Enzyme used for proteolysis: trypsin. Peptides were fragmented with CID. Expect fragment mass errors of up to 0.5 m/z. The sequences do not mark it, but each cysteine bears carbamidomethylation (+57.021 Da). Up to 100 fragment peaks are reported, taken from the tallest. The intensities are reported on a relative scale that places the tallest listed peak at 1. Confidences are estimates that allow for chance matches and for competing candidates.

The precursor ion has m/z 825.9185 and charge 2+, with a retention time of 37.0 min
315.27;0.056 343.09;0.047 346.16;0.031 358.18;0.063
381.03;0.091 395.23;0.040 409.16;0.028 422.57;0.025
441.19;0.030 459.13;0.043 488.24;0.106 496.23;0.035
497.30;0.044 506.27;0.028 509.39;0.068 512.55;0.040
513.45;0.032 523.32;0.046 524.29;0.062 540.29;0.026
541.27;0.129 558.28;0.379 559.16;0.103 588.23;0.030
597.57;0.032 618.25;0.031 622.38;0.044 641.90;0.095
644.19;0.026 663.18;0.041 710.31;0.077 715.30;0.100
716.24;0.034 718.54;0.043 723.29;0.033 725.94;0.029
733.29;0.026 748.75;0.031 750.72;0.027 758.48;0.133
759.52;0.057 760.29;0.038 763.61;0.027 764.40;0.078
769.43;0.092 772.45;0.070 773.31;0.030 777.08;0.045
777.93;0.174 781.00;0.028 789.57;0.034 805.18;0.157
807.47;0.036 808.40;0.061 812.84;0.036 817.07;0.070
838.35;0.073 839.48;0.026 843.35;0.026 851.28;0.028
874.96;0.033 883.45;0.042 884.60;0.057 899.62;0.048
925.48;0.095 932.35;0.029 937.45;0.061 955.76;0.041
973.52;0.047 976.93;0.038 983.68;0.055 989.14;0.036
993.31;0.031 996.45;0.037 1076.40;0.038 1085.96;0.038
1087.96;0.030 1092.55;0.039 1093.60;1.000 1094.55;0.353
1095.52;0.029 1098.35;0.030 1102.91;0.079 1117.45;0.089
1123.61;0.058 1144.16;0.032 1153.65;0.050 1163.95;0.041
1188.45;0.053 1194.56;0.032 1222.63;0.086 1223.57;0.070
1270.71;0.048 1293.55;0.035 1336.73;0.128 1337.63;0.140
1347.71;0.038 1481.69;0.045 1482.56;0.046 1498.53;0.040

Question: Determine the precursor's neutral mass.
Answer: The neutral mass is 1649.822 Da, from (m/z − 1.00728) × 2.

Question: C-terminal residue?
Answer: Residue: lysine (K).

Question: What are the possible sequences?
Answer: TNVNEPASDTLQEVK[+6.0201]
Confidence in the match: firm, 99%
Close rivals: none

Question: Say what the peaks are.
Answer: 315.27 [b3], 509.39 [y4], 540.29 [b5-H2O], 541.27 [b5-NH3], 558.28 [b5], 559.16 [b5 13C], 622.38 [y5], 925.48 [y8], 996.45 [y9], 1093.60 [y10], 1094.55 [y10 13C], 1222.63 [y11], 1223.57 [y11 13C], 1270.71 [b12], 1336.73 [y12], 1481.69 [b14-NH3], 1482.56 [b14-NH3 13C]

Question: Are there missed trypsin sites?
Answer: None.

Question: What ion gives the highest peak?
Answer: The signal at m/z 1093.60 corresponds to y10, namely the last 10 residues (PASDTLQEVK), charge 1+.

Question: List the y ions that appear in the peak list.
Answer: y4, y5, y8, y9, y10, y11 and y12.